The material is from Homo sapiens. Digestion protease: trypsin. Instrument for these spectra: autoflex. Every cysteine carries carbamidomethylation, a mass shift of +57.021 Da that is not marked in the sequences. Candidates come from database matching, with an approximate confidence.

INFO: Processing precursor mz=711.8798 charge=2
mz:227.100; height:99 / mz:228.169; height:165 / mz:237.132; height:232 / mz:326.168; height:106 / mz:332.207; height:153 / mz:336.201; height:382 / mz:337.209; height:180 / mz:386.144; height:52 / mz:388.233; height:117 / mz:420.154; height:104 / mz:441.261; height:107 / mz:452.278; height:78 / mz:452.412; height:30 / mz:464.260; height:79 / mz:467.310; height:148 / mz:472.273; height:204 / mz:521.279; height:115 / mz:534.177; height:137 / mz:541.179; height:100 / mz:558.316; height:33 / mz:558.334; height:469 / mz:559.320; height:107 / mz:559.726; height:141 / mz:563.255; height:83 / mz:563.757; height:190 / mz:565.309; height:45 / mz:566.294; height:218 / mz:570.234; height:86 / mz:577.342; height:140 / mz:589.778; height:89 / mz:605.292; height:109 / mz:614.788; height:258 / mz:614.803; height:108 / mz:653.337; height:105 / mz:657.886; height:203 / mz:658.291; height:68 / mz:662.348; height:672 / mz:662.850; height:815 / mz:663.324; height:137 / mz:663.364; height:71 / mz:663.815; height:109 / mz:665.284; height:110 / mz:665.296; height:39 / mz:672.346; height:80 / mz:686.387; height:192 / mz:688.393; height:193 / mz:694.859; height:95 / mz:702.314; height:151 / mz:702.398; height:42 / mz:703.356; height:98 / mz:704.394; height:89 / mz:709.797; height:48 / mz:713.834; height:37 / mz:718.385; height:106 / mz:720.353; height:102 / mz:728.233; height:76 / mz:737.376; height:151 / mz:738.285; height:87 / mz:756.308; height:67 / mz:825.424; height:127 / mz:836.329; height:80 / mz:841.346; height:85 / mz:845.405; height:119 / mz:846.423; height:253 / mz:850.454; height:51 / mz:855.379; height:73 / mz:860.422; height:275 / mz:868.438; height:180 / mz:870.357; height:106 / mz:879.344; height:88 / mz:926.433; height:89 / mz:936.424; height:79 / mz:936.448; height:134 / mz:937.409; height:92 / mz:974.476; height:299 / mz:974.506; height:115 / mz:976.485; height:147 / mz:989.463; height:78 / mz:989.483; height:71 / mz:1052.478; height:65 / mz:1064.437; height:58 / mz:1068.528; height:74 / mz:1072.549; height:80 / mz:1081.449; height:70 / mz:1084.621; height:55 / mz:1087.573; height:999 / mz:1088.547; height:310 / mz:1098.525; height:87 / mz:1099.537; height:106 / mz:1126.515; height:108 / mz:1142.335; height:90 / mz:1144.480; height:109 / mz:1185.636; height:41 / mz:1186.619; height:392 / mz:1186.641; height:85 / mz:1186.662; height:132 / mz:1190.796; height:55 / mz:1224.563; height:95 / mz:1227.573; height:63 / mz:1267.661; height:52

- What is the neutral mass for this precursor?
  Multiplying (m/z − 1.00728) by 2 gives a neutral mass of 1421.745 Da.

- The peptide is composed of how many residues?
  13 residues in total.

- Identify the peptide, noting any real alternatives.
  VHVIQCQGLAAAR
How sure: very high

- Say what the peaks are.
  388.233: y4
558.334: y6
686.387: y7
846.423: y8
974.476: y9
1087.573: y10
1186.641: y11
662.348: y12^2+
237.132: b2
336.201: b3
577.342: b5
737.376: b6
720.353: b6-NH3
1088.547: b10-H2O
662.850: y12^2+ M+1

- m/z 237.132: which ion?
  The annotation at m/z 237.132 is b2, which stands for the first 2 residues (VH), charge 1+.

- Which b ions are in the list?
  b2, b3, b5 and b6.